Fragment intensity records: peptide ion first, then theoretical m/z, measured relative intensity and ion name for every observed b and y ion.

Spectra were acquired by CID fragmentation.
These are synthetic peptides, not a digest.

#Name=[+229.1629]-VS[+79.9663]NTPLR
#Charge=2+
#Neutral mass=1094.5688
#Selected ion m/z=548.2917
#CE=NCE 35
|ProductMz|RelativeIntensity [%]|assignment|
|:---|:---|:---|
|175.119|25|y1+|
|288.203|8|y2+|
|300.677|2|y5++|
|329.239|19|b1+|
|385.256|100|y3+|
|486.303|28|y4+|
|496.237|35|b2+|
|600.346|62|y5+|
|610.280|6|b3+|
|711.328|29|b4+|
|767.345|7|y6+|
|808.380|1|b5+|
|921.464|22|b6+|
$$$$

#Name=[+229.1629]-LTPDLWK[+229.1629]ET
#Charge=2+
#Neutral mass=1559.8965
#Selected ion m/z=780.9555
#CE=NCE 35
|ProductMz|RelativeIntensity [%]|assignment|
|:---|:---|:---|
|343.254|33|b1+|
|444.302|43|b2+|
|559.308|2|y7++|
|606.366|13|y3+|
|609.832|3|y8++|
|656.382|100|b4+|
|721.426|96|b8++|
|769.466|6|b5+|
|792.445|12|y4+|
|905.529|73|y5+|
|955.545|9|b6+|
|1020.556|4|y6+|
|1117.609|76|y7+|
|1218.657|31|y8+|
$$$$

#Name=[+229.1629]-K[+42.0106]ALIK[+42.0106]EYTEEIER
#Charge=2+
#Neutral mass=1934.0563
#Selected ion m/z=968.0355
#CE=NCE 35
|ProductMz|RelativeIntensity [%]|assignment|
|:---|:---|:---|
|304.162|4|y2+|
|400.276|53|b1+|
|417.246|21|y3+|
|471.313|31|b2+|
|534.746|2|y8++|
|546.288|16|y4+|
|584.397|75|b3+|
|675.331|8|y5+|
|697.481|71|b4+|
|732.883|10|y11++|
|759.916|11|b10++|
|776.378|13|y6+|
|867.586|44|b5+|
|939.442|100|y7+|
|996.629|61|b6+|
|1068.484|46|y8+|
|1159.692|21|b7+|
|1238.590|66|y9+|
|1351.674|33|y10+|
|1389.783|21|b9+|
|1464.758|58|y11+|
|1518.825|37|b10+|
|1535.795|94|y12+|
|1631.909|20|b11+|
|1760.952|17|b12+|
$$$$

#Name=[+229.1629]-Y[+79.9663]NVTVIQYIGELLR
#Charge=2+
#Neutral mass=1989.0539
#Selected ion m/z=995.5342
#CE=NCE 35
|ProductMz|RelativeIntensity [%]|assignment|
|:---|:---|:---|
|288.203|2|y2+|
|401.287|20|y3+|
|432.253|3|y7++|
|473.200|53|b1+|
|496.282|3|y8++|
|530.330|5|y4+|
|587.351|92|y5+|
|602.358|9|y10++|
|652.882|7|y11++|
|686.311|68|b3+|
|700.435|29|y6+|
|702.417|26|y12++|
|759.438|12|y13++|
|787.359|12|b4+|
|863.499|47|y7+|
|886.427|69|b5+|
|999.511|15|b6+|
|1104.641|100|y9+|
|1127.570|47|b7+|
|1203.710|38|y10+|
|1290.633|25|b8+|
|1304.757|62|y11+|
|1403.826|43|y12+|
|1460.739|7|b10+|
|1517.869|18|y13+|
|1589.781|17|b11+|
|1702.865|5|b12+|
|1815.949|19|b13+|
$$$$

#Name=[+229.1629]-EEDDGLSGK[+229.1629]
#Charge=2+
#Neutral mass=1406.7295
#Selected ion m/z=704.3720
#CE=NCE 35
|ProductMz|RelativeIntensity [%]|assignment|
|:---|:---|:---|
|359.213|17|b1+|
|376.276|36|y1+|
|403.234|2|y6++|
|433.297|21|y2+|
|460.748|7|y7++|
|488.255|19|b2+|
|520.329|24|y3+|
|603.282|69|b3+|
|633.413|7|y4+|
|718.309|100|b4+|
|775.331|7|b5+|
|805.462|57|y6+|
|888.415|12|b6+|
|920.489|17|y7+|
|975.447|7|b7+|
|1032.468|26|b8+|
|1049.531|14|y8+|
$$$$

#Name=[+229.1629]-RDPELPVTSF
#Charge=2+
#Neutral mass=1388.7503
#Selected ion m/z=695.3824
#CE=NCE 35
|ProductMz|RelativeIntensity [%]|assignment|
|:---|:---|:---|
|253.118|6|y2+|
|354.166|7|y3+|
|386.271|11|b1+|
|420.742|12|b5++|
|453.234|2|y4+|
|469.269|27|b6++|
|501.298|100|b2+|
|518.803|52|b7++|
|550.287|46|y5+|
|569.327|48|b8++|
|598.351|8|b3+|
|663.371|21|y6+|
|727.394|27|b4+|
|840.478|37|b5+|
|889.467|30|y8+|
|1036.599|11|b7+|
|1137.646|1|b8+|
$$$$

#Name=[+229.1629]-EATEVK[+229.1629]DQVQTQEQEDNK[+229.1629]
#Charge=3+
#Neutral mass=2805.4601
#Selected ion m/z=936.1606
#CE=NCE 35
|ProductMz|RelativeIntensity [%]|assignment|
|:---|:---|:---|
|359.213|7|b1+|
|376.276|4|y1+|
|430.250|2|b2+|
|490.319|42|y2+|
|531.298|3|b3+|
|558.837|6|b6++|
|605.346|11|y3+|
|616.350|100|b7++|
|660.340|11|b4+|
|680.380|25|b8++|
|729.914|32|b9++|
|734.388|10|y4+|
|759.409|6|b5+|
|793.943|37|b10++|
|844.467|20|b11++|
|845.908|6|y12++|
|862.447|17|y5+|
|908.496|20|b12++|
|973.018|31|b13++|
|991.489|13|y6+|
|1024.537|10|y13++|
|1037.047|11|b14++|
|1074.071|15|y14++|
|1101.568|21|b15++|
|1116.667|3|b6+|
|1119.548|6|y7+|
|1138.592|2|y15++|
|1159.082|78|b16++|
|1189.116|3|y16++|
|1216.103|14|b17++|
|1220.596|18|y8+|
|1224.635|19|y17++|
|1231.693|7|b7+|
|1348.654|10|y9+|
|1359.752|4|b8+|
|1447.723|4|y10+|
|1458.820|7|b9+|
|1575.781|17|y11+|
|1586.879|2|b10+|
|1690.808|2|y12+|
$$$$

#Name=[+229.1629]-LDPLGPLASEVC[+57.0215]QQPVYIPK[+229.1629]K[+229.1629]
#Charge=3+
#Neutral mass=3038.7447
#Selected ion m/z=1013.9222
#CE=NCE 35
|ProductMz|RelativeIntensity [%]|assignment|
|:---|:---|:---|
|343.254|3|b1+|
|376.276|4|y1+|
|415.797|10|y3++|
|458.281|35|b2+|
|472.339|5|y4++|
|553.871|4|y5++|
|555.334|3|b3+|
|603.405|2|y6++|
|651.931|23|y7++|
|668.418|19|b4+|
|715.960|4|y8++|
|725.440|25|b5+|
|733.534|3|y2+|
|779.990|2|y9++|
|822.492|1|b6+|
|830.586|100|y3+|
|860.005|9|y10++|
|909.539|3|y11++|
|935.576|18|b7+|
|943.670|25|y4+|
|1017.577|2|y13++|
|1053.095|4|y14++|
|1093.646|6|b9+|
|1106.734|22|y5+|
|1158.163|8|y16++|
|1186.674|4|y17++|
|1205.802|7|y6+|
|1222.688|18|b10+|
|1291.743|63|y19++|
|1302.855|79|y7+|
|1321.756|28|b11+|
|1332.745|4|b20++|
|1349.256|4|y20++|
|1430.914|5|y8+|
|1481.787|8|b12+|
|1558.972|2|y9+|
|1609.846|6|b13+|
|1719.003|3|y10+|
|1737.904|16|b14+|
|1934.026|1|b16+|
$$$$

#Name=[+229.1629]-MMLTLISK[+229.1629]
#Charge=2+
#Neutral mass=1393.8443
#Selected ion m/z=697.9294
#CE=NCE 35
|ProductMz|RelativeIntensity [%]|assignment|
|:---|:---|:---|
|361.211|48|b1+|
|376.276|31|y1+|
|463.308|100|y2+|
|492.251|74|b2+|
|576.392|76|y3+|
|605.335|64|b3+|
|706.383|57|b4+|
|790.524|90|y5+|
|819.467|68|b5+|
|903.608|55|y6+|
|932.551|58|b6+|
|1019.583|17|b7+|
|1034.648|56|y7+|
$$$$

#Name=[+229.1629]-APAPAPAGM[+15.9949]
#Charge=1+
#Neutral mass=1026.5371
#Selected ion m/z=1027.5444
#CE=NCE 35
|ProductMz|RelativeIntensity [%]|assignment|
|:---|:---|:---|
|301.207|4|b1+|
|391.165|25|y4+|
|398.260|3|b2+|
|462.202|1|y5+|
|469.297|35|b3+|
|559.254|44|y6+|
|566.350|4|b4+|
|630.292|3|y7+|
|637.387|83|b5+|
|727.344|100|y8+|
|734.440|4|b6+|
|805.477|26|b7+|
|862.498|22|b8+|
$$$$

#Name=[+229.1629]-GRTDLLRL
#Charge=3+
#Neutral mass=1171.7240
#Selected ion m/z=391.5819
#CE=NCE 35
|ProductMz|RelativeIntensity [%]|assignment|
|:---|:---|:---|
|222.150|5|b2++|
|272.674|2|b3++|
|288.203|5|y2+|
|330.187|100|b4++|
|401.287|16|y3+|
|443.293|11|b2+|
|443.777|4|y7++|
|514.371|36|y4+|
|629.398|2|y5+|
$$$$

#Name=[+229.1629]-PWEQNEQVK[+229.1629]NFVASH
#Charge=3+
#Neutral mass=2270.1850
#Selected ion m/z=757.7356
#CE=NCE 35
|ProductMz|RelativeIntensity [%]|assignment|
|:---|:---|:---|
|243.109|6|y2+|
|314.146|6|y3+|
|413.214|4|y4+|
|513.302|4|b2+|
|516.295|4|y7++|
|560.283|2|y5+|
|565.830|4|y8++|
|629.859|2|y9++|
|642.345|12|b3+|
|674.326|6|y6+|
|694.380|57|y10++|
|770.403|6|b4+|
|799.441|27|b9++|
|856.462|25|b10++|
|884.446|8|b5+|
|929.996|57|b11++|
|979.530|100|b12++|
|1013.489|8|b6+|
|1015.049|94|b13++|
|1031.583|6|y7+|
|1058.565|86|b14++|
|1130.652|2|y8+|
|1141.548|4|b7+|
|1240.616|4|b8+|
$$$$